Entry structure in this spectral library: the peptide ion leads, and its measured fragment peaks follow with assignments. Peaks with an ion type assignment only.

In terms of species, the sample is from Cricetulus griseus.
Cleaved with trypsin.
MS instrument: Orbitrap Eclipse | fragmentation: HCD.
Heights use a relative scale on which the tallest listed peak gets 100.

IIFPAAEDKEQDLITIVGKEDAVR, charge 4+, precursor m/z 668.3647
169.097 | 5 (int(PA))
199.181 | 60 (a2)
227.176 | 46 (b2)
345.225 | 7 (y3)
374.245 | 6 (b3)
437.244 | 7 (y8++)
544.311 | 10 (y10++)
575.057 | 30 (y21++++)
575.307 | 36 (y21++++ M+1)
589.296 | 9 (y5)
611.823 | 25 (y22++++)
612.074 | 23 (y22++++ M+1)
710.376 | 14 (y19+++)
717.390 | 7 (y6)
734.055 | 20 (y20+++)
766.406 | 100 (y21+++)
774.412 | 39 (y7)
815.429 | 78 (y22+++)
843.458 | 5 (y15++)
853.124 | 5 (y23+++)
873.480 | 31 (y8)
907.506 | 6 (y16++)
908.008 | 7 (y16++ M+1)
965.020 | 8 (y17++)
986.564 | 10 (y9)
1029.541 | 6 (y18++)
1065.061 | 6 (y19++)
1087.613 | 22 (y10)
1100.578 | 8 (y20++)
P(correct): 99%

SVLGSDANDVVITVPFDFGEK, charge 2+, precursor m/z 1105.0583
159.113 | 4 (a2)
187.108 | 7 (b2)
258.145 | 3 (y2-H2O)
300.193 | 2 (b3)
301.115 | 2 (int(DAN))
331.126 | 2 (int(GSDA))
333.177 | 3 (y3)
357.213 | 2 (b4)
360.156 | 6 (int(PFD))
373.172 | 5 (int(LGSD))
426.237 | 2 (b5-H2O)
480.246 | 15 (y4)
507.226 | 2 (int(PFDF))
541.263 | 3 (b6-H2O)
559.271 | 2 (b6)
595.274 | 7 (y5)
612.300 | 4 (b7-H2O)
630.314 | 2 (b7)
693.290 | 7 (int(PFDFGE))
742.341 | 3 (y6)
744.355 | 3 (b8)
821.383 | 4 (y7-H2O)
839.395 | 100 (y7)
859.381 | 4 (b9)
938.462 | 13 (y8)
940.444 | 5 (b10-H2O)
958.448 | 5 (b10)
1022.481 | 2 (y9-NH3)
1039.510 | 30 (y9)
1057.516 | 3 (b11)
1152.594 | 27 (y10)
1251.663 | 21 (y11)
1350.727 | 5 (y12)
1351.735 | 6 (y12 M+1)
1465.756 | 4 (y13)
1466.764 | 5 (y13 M+1)
1579.801 | 5 (y14)
1650.845 | 2 (y15)
P(correct): 99%